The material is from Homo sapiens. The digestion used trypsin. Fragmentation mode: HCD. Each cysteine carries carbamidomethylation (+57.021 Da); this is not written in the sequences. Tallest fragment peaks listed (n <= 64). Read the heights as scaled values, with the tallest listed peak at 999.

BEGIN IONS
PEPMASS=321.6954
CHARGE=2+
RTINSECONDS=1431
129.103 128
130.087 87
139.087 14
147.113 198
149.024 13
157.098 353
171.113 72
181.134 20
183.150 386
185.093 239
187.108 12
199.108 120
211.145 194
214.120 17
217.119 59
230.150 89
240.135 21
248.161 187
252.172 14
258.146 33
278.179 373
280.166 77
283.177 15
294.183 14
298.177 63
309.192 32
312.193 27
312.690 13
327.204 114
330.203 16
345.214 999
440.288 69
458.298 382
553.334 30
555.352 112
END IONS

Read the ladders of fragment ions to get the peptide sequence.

Precursor record: m/z 321.6954 | charge 2+ | neutral mass 641.376 Da.

Reading from the C-terminal end, the y series starts at water plus a proton (19.018):
y1 147.113: +128.095 = K
y2 248.161: +101.048 = T
y3 345.214: +97.053 = P
y4 458.298: +113.084 = L/I
y5 555.352: +97.054 = P
Intact peptide (MH+) less the final y ion: 87.03 = S

The b series goes from the N-terminus, and its starting value is a proton (1.007):
b2 185.093: +184.086 = possibly P + S (order not shown)
b3 298.177: +113.084 = L/I
Difference between MH+ less water and the last b ion: 326.20 = a gap, left open

The assignment is SPLPTK, and calculation gives its mass as 641.375 Da. The masses do not tell L from I, so that choice is not read from the ladders.

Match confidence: probable
Identified fragments:
147.113  y1
248.161  y2
345.214  y3
458.298  y4
555.352  y5
278.179  y5^2+
185.093  b2
298.177  b3
129.103  y1-18
130.087  y1-17
230.150  y2-18
327.204  y3-18
440.288  y4-18
280.166  b3-18
157.098  a2
312.690  p-18^2+
171.113  internal PT-28
183.150  internal PL-28
199.108  internal PT
211.145  internal PL
294.183  internal LPT-18
312.193  internal LPT